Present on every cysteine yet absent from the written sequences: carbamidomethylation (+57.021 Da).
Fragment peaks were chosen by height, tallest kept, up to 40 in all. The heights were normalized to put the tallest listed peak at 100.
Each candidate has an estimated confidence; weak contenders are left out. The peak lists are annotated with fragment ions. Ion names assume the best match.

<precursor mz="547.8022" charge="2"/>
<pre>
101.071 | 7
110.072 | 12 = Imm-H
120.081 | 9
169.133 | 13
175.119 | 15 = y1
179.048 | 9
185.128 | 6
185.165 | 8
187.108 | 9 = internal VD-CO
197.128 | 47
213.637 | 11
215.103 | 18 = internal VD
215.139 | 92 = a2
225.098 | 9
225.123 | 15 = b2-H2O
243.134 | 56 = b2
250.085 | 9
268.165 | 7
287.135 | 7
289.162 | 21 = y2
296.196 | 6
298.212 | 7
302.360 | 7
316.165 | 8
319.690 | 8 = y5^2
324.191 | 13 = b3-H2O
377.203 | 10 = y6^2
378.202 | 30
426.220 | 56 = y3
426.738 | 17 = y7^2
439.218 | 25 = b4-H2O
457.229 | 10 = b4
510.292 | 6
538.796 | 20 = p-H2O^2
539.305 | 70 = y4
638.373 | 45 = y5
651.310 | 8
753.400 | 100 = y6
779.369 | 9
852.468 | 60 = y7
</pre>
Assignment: ELVDVIHNR (confidence 99%)
Formula: C47H79N15O15
Calculated mass: 1093.5880 Da
Share of listed intensity explained: 75%
Bond coverage: 7 of 8
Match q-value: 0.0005
Stretches of unproven order: E1-L2

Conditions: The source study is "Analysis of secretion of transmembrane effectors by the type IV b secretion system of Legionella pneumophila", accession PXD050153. The sample was taken from Legionella pneumophila. Digestion: trypsin. Instrument: Q Exactive (fragmentation by HCD).